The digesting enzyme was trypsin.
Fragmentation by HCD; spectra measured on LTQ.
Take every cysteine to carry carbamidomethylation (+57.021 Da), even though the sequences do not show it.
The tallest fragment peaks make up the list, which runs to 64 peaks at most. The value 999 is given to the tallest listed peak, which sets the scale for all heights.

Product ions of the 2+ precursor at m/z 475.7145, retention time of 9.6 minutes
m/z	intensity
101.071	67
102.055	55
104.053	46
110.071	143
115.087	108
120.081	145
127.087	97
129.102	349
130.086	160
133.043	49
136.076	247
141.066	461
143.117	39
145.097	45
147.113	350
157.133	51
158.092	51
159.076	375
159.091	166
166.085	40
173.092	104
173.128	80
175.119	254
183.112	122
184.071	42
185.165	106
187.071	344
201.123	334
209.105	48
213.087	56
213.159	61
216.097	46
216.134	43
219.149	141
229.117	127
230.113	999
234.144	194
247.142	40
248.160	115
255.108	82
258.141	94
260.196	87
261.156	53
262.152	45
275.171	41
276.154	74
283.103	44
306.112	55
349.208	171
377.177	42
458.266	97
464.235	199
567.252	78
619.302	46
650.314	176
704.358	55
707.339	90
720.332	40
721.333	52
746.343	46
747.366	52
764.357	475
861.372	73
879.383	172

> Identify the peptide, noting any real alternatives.
* ADGGWDTTK - 0.99

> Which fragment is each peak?
129.102 y1-18; 130.086 y1-17; 147.113 y1; 159.076 a2; 159.091 Imm-W; 187.071 b2; 216.097 a3; 248.160 y2; 283.103 b4-18; 349.208 y3; 464.235 y4; 650.314 y5; 707.339 y6; 746.343 y7-18; 764.357 y7; 861.372 y8-18; 879.383 y8

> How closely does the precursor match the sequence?
Taking 475.7143 as the calculated m/z, the error equals +0.3 ppm.

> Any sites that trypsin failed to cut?
No site was missed.